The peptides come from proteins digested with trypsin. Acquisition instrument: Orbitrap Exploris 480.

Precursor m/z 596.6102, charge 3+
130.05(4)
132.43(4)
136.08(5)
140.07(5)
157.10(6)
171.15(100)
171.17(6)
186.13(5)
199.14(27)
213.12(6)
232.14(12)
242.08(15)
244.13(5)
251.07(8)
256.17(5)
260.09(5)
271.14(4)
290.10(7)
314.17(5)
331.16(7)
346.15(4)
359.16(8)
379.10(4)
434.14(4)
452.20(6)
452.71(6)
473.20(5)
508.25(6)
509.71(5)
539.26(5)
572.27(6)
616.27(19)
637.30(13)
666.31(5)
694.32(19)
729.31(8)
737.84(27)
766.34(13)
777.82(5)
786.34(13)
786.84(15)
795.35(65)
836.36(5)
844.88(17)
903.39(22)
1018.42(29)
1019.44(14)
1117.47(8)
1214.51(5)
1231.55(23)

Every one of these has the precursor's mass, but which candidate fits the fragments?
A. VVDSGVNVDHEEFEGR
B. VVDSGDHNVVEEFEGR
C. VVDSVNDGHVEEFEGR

A, i.e. VVDSGVNVDHEEFEGR. The b and y ions that match come to 17 for A, 10 for B and 10 for C.

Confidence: 0.99
Fragment ions: a2 171.15 | y14²⁺ 795.35 | y8 1018.42 | b2 199.14 | y13²⁺ 737.84 | y10 1231.55 | y7 903.39 | y12²⁺ 694.32 | y10²⁺ 616.27 | y15²⁺ 844.88 | y14-NH3²⁺ 786.84 | int. DSG-H2O 242.08 | y14-H2O²⁺ 786.34 | y5 637.30 | y6 766.34 | y2 232.14 | y9 1117.47 | int. VDSG 359.16 | y13-NH3²⁺ 729.31 | y4 508.25 | y7²⁺ 452.20 | int. GV 157.10 | b3 314.17 | y8²⁺ 509.71 | int. DSG 260.09 | y15-NH3²⁺ 836.36 | y10-NH3 1214.51 | int. SGV 244.13